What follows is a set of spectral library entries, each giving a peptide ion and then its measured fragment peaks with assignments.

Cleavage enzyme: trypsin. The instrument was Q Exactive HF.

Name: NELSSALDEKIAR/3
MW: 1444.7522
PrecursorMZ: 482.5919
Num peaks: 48
120.081 481
123.252 136
129.066 181
129.103 999
130.051 147
136.076 271
157.061 455
157.097 169
157.134 205
158.092 214 y1-NH3
159.077 209
169.097 150
171.076 167
175.119 561 y1
183.114 165
185.055 237
190.312 148
199.071 335
199.109 166
201.124 278
216.003 500
216.098 564 a2
226.082 215 b2-H2O
226.119 196
226.155 183
227.101 146
228.099 381 internal SSA-H2O
240.134 304
244.094 261 b2
246.110 147 internal SSA
246.157 320 y2
295.131 161
359.241 431 y3
432.244 160
487.335 502 y4
494.273 173
616.379 513 y5
635.278 508
731.396 689 y6
732.410 297
737.400 389
749.356 219
781.505 199
844.485 474 y7
865.457 181
915.524 364 y8
1002.579 185
1089.574 156 y10
Match probability: 0.99